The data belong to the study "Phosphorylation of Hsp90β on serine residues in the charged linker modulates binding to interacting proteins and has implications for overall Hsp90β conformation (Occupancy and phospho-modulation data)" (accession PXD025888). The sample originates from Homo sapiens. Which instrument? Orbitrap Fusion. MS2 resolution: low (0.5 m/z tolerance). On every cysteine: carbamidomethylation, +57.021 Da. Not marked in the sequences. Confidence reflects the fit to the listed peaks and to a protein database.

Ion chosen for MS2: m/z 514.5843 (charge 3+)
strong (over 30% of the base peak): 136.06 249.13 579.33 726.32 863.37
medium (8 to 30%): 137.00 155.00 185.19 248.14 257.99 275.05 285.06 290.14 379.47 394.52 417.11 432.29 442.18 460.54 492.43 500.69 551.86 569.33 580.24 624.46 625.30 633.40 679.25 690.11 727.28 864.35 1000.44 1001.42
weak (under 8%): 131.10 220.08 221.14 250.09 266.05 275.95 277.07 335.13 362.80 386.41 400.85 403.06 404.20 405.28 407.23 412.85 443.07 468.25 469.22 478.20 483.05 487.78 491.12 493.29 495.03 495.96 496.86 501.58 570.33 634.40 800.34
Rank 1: YLQHHHFHQER[Label:13C(6)15N(4)]
Confidence in the match: 99%
Mods: a heavy SILAC label on R11 | Cleavages seen: 9 of 10 | Order not shown by the fragments: Q9-E10
Fragment matches: 185.19 is y1, 442.18 is y3, 579.33 is y4, 290.14 is y4²⁺, 726.32 is y5, 863.37 is y6, 432.29 is y6²⁺, 1000.44 is y7, 500.69 is y7²⁺, 569.33 is y8²⁺, 633.40 is y9²⁺, 690.11 is y10²⁺, 460.54 is y10³⁺, 277.07 is b2, 624.46 is y9-H2O²⁺, 249.13 is a2, 679.25 is b5 or b10²⁺, 136.06 is imm Y, 580.24 is y4 isotope, 864.35 is y6 isotope, 1001.42 is y7 isotope